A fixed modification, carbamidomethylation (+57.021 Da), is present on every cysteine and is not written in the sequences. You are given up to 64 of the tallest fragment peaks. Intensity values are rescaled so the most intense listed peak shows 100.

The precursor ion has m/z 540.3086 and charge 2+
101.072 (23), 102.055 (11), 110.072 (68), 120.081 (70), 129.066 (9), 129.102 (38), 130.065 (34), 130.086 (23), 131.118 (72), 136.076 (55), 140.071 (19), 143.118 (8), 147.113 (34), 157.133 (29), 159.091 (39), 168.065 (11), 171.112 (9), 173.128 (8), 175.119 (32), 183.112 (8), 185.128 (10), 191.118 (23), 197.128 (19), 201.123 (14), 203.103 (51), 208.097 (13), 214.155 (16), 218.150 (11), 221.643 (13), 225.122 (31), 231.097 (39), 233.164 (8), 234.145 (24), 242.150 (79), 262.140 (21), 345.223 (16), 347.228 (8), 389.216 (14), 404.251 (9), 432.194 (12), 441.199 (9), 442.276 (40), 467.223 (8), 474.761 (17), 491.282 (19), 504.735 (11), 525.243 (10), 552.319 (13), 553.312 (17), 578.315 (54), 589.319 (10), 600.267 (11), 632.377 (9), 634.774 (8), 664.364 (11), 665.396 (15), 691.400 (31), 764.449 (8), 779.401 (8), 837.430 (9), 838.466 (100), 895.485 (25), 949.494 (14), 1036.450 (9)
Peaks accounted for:
147.113  y1
234.145  y2
347.228  y3
404.251  y4
491.282  y5
578.315  y6
691.400  y7
838.466  y8
242.150  b2
389.216  b3
129.102  y1-H2O
130.086  y1-NH3
949.494  y9-NH3
474.761  y9-H2O 2+
225.122  b2-NH3
214.155  a2
101.072  immonium Q
120.081  immonium F
Proposed sequence: LQFISSGLSK (prob. 99%)
Modified residues: none | Formula: C49H82N12O15 | Calculated monoisotopic mass: 1078.6023 Da | Error: +0.4 ppm | Explained intensity: 40% | Cleavages seen: 8 of 9 | Source protein: Aconitate hydratase, mitochondrial (ACO2, Q99798) | Peptide ends: one end was not made by the enzyme | Residues the ladder does not order: L1-Q2

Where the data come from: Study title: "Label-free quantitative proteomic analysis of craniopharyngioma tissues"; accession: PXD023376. Organism(s): Homo sapiens. Sample details: material: tumor tissue; clinical group: papillary craniopharyngioma. Protein cleavage by trypsin. Spectra were acquired by HCD fragmentation; the instrument was Q Exactive Plus.